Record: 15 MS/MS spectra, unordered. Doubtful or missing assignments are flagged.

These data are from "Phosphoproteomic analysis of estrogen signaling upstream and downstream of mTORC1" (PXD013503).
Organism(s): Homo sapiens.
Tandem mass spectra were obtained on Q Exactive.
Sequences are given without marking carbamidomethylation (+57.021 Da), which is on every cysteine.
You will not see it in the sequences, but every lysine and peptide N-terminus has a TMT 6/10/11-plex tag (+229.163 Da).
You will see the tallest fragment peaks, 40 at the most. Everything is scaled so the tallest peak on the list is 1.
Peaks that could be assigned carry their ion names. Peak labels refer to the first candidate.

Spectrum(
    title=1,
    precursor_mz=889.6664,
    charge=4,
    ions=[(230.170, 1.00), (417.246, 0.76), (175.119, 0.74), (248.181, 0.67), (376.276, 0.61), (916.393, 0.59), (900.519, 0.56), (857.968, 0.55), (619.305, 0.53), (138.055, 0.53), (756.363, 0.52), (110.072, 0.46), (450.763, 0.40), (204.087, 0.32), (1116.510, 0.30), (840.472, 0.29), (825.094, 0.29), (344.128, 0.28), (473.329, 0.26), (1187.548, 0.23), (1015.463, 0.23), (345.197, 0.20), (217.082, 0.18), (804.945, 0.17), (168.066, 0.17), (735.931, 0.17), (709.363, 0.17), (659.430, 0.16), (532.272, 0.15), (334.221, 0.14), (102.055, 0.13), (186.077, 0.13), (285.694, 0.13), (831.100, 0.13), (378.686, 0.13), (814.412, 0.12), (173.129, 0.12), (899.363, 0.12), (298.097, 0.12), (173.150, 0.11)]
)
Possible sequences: no reliable match

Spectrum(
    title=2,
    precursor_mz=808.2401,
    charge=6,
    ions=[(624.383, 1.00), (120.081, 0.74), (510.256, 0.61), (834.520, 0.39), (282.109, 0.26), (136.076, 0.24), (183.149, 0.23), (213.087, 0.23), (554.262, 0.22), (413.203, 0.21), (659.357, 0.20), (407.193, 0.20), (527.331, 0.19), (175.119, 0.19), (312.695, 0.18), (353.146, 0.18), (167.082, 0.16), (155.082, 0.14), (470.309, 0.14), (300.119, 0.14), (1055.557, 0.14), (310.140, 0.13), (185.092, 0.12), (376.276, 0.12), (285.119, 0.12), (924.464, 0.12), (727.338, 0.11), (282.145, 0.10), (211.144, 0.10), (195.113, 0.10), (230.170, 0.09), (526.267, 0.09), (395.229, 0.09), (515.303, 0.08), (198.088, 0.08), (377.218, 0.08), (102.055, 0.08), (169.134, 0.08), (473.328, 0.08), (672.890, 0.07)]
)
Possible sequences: not identified

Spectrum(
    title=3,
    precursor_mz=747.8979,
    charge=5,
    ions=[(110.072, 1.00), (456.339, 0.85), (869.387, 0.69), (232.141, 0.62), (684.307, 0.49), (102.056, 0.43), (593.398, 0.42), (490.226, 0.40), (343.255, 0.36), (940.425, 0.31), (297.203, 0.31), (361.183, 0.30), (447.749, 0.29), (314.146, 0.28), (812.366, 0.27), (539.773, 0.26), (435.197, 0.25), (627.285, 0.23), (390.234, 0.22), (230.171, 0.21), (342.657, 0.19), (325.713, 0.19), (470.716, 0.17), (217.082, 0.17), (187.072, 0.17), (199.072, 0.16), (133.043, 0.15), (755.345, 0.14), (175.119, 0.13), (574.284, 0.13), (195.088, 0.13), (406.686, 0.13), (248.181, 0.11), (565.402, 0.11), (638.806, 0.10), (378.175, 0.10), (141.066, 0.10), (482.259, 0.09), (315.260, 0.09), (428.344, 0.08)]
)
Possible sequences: none found

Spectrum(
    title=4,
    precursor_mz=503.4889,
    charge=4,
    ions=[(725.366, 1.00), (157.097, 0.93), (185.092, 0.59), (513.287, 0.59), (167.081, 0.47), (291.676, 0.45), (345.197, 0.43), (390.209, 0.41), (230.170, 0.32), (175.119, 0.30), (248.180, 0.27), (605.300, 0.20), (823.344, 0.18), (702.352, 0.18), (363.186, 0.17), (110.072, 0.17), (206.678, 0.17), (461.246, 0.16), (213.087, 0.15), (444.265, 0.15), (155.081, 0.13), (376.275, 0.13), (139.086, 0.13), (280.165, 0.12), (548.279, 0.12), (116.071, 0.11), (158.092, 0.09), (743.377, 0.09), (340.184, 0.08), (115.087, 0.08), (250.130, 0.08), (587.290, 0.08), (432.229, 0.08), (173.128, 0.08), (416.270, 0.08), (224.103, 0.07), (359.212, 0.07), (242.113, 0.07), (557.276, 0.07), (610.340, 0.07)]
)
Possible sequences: no peptide assigned

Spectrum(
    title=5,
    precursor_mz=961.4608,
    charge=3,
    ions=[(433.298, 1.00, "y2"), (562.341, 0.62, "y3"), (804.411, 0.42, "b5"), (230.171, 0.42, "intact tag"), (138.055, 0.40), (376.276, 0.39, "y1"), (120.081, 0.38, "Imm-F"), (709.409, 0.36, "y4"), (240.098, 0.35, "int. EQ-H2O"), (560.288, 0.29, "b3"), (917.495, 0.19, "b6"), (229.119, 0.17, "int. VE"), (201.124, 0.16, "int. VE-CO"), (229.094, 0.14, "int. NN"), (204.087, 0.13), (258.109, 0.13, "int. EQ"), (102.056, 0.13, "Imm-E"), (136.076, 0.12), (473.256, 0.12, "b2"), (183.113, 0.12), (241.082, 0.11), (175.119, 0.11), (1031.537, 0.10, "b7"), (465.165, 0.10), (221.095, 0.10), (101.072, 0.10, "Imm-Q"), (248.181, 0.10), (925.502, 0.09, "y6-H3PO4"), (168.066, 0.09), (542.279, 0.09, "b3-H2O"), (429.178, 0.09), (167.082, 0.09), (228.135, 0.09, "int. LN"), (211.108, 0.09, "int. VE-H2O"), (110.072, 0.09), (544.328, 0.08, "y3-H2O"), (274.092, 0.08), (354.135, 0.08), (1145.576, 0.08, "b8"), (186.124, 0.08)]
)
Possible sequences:
* ENSPFLNNVEVEQES[Phospho]FFEGK selected as M+1 (confident)
PTMs: phosphorylation on S15
Calculated monoisotopic mass: 2880.3625 Da

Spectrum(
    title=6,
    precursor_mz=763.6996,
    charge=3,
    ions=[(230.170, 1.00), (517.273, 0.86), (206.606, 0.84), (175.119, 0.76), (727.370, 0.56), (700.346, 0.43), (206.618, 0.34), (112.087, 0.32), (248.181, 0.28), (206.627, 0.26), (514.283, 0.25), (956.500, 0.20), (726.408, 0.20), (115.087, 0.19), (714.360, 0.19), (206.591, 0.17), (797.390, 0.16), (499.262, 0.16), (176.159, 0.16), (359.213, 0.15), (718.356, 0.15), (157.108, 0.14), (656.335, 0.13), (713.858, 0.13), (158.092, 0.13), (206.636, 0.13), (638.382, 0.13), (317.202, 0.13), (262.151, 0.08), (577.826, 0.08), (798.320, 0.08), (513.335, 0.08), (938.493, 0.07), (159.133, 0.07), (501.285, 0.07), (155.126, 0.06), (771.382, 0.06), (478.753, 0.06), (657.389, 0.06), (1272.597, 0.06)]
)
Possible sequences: not identified

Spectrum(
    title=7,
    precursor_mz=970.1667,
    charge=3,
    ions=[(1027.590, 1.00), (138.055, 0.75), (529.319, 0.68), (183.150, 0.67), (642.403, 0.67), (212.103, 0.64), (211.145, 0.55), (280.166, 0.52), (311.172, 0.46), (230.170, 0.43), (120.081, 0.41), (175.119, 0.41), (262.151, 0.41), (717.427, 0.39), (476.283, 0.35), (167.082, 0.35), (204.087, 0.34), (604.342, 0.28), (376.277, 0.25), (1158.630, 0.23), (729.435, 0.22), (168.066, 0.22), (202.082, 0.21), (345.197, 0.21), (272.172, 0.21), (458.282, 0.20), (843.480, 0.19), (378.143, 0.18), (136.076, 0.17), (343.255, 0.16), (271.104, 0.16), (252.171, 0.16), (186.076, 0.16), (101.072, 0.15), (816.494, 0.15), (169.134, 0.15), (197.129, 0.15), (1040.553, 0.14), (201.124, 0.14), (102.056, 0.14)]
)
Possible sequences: none found

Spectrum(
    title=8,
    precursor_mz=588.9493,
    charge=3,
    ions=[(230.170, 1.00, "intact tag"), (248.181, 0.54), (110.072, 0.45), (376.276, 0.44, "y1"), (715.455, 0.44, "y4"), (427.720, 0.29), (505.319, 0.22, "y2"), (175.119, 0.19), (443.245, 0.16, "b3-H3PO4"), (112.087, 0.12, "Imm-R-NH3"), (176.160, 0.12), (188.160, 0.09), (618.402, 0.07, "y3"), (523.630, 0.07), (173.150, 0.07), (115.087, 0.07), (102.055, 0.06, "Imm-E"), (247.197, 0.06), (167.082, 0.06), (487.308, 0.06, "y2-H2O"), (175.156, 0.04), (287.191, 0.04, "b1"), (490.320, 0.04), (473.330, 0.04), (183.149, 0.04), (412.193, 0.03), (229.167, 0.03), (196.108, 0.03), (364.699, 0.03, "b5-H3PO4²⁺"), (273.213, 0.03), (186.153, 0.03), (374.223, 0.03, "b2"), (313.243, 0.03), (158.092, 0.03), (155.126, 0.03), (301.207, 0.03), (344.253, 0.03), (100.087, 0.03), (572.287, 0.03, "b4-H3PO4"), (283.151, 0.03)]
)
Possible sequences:
* GSS[Phospho]ERGS[Phospho]PIEK (fairly confident)
PTMs: phosphorylation on S3 and phosphorylation on S7
Calculated monoisotopic mass: 1763.8262 Da

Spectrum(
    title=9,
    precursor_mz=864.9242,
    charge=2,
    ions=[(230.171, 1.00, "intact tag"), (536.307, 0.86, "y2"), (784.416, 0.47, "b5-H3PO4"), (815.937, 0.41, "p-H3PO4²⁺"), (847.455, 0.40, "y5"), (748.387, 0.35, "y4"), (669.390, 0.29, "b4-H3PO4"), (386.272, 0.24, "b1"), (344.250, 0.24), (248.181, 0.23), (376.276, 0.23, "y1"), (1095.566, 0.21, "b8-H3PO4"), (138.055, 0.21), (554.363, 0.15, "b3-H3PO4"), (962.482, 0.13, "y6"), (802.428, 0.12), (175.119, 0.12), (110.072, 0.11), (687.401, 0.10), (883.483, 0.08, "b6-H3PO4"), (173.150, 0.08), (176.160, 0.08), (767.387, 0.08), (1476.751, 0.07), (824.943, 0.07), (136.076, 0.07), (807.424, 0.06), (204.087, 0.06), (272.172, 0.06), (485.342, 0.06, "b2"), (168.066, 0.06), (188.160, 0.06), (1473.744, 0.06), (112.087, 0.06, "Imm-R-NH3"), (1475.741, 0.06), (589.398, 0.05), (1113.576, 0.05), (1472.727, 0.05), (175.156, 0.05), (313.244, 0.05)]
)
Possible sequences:
* RVS[Phospho]DDVPDCK (confident)
PTMs: phosphorylation on S3
Calculated monoisotopic mass: 1727.8319 Da

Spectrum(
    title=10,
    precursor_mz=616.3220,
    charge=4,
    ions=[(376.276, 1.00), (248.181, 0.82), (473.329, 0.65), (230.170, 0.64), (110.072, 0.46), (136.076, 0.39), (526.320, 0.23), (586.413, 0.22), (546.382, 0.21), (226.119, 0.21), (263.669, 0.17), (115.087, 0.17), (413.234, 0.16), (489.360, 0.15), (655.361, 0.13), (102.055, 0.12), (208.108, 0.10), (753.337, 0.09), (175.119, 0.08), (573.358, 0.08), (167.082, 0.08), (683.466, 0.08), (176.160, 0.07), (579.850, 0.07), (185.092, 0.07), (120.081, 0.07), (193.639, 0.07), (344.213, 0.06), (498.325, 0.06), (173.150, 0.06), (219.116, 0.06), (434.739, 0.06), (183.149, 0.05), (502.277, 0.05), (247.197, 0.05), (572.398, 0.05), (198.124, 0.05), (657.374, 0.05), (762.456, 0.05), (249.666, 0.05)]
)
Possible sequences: unknown

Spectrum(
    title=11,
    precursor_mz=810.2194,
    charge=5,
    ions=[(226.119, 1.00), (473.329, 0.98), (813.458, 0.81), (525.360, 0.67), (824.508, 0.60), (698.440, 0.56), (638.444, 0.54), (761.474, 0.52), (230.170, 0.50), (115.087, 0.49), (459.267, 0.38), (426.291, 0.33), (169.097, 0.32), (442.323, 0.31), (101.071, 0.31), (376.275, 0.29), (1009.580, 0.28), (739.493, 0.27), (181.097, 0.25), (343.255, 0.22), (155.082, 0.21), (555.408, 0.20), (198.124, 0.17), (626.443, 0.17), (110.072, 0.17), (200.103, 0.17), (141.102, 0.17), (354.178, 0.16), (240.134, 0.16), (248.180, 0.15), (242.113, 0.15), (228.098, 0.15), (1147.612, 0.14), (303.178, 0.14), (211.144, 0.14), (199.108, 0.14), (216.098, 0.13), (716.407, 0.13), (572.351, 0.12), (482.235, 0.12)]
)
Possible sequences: unidentified

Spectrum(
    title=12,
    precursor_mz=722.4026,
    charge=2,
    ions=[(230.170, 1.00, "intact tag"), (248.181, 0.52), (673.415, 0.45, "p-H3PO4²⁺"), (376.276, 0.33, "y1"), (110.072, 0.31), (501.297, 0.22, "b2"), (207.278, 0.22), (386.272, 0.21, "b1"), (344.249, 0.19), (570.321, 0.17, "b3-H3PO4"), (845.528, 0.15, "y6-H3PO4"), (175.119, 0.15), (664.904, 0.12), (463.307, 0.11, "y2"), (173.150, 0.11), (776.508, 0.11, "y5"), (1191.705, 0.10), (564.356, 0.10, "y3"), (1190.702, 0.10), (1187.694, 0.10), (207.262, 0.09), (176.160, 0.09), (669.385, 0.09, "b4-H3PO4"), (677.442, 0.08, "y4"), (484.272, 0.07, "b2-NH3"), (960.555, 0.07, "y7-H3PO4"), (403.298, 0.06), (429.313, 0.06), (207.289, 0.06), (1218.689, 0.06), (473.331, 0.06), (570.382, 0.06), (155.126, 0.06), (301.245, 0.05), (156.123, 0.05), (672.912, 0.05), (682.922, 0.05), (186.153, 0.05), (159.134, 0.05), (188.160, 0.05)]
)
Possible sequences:
* RDS[Phospho]VLTSK (confident)
PTMs: phosphorylation on S3
Calculated monoisotopic mass: 1442.7900 Da

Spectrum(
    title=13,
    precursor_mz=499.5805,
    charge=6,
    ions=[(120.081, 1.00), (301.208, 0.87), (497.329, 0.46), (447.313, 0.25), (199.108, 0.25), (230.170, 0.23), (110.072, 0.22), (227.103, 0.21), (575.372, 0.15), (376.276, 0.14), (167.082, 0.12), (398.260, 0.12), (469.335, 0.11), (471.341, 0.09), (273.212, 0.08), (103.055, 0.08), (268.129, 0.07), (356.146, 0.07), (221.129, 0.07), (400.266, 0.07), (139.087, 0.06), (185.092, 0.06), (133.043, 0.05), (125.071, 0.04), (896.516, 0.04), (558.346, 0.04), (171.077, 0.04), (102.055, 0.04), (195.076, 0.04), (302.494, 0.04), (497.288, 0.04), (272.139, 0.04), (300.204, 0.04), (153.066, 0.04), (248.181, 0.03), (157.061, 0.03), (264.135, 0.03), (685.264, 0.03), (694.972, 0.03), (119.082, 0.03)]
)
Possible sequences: unidentified

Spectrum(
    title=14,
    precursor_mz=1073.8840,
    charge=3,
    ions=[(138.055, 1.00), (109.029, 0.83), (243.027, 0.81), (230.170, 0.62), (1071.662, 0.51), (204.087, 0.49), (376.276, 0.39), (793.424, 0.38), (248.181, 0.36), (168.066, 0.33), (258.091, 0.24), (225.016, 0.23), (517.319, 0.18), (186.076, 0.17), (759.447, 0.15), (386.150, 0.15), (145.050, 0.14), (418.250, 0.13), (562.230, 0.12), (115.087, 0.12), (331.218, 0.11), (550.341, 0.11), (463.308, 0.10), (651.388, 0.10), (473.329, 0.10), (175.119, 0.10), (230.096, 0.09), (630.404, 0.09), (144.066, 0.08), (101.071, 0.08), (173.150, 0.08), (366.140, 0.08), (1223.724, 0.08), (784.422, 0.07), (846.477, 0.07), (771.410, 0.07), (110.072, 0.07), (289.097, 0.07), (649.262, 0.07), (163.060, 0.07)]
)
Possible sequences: unassigned

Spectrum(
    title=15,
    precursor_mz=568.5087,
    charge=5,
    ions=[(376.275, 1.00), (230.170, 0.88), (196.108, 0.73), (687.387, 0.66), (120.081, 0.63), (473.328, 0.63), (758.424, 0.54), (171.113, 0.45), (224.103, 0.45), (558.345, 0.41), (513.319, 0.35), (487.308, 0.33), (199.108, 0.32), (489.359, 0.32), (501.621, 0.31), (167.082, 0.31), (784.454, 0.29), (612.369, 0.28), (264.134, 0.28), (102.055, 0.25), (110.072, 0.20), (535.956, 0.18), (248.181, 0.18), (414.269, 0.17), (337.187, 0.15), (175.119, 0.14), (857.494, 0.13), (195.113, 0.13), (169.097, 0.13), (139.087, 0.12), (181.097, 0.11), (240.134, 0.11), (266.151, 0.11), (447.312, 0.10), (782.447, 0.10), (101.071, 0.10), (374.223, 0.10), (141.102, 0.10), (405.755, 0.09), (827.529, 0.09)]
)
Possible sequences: not identified